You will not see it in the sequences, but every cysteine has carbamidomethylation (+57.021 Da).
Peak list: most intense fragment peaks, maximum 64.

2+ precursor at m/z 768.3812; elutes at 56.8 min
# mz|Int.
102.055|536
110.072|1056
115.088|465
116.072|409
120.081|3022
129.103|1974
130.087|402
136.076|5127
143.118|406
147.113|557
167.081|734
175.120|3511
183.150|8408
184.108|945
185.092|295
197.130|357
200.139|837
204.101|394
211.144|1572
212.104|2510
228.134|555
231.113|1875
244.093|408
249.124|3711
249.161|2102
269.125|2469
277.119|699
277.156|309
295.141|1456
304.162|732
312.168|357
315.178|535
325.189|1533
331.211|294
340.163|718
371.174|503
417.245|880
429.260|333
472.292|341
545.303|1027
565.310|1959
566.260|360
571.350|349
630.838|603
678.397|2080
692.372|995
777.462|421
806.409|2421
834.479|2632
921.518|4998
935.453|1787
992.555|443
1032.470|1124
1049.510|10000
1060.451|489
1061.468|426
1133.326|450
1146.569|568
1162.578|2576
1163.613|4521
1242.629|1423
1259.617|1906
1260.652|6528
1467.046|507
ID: EFPINENFQIER
ID confidence: 99%
Matched intensity: 36% | Cleavages seen: 10 of 11 | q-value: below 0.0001 | Source protein: Sporulation and cell division repeat protein (FUT82_16895, A0A0B7GXV9) | Protein positions: 253-264 | Precursor neutral mass: 1534.748 Da | Order not fixed by the main ion series: E1-F2
Ion assignments: 1049.51: y8; 249.12: a2; 175.12: y1; 120.08: imm(F); 1162.58: y9; 806.41: y6; 1259.62: y10; 935.45: y7; 325.19: int. PIN; 1242.63: y10-NH3; 1032.47: y8-NH3; 545.30: y4; 692.37: y5; 417.25: y3; 304.16: y2; 277.12: b2; 102.06: a1
Probably mixed in: YLPNGASGVISFGVR (2+), giving 277.16: b2; 331.21: y3; 565.31: y5; 678.40: y6; 777.46: y7; 834.48: y8; 921.52: y9; 992.56: y10; 1163.61: y12

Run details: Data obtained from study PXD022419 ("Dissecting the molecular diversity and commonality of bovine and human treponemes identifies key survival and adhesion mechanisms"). Experimental condition: material: cell pellet. The protein sample was treated with trypsin for digestion. The peptides were measured on Q Exactive.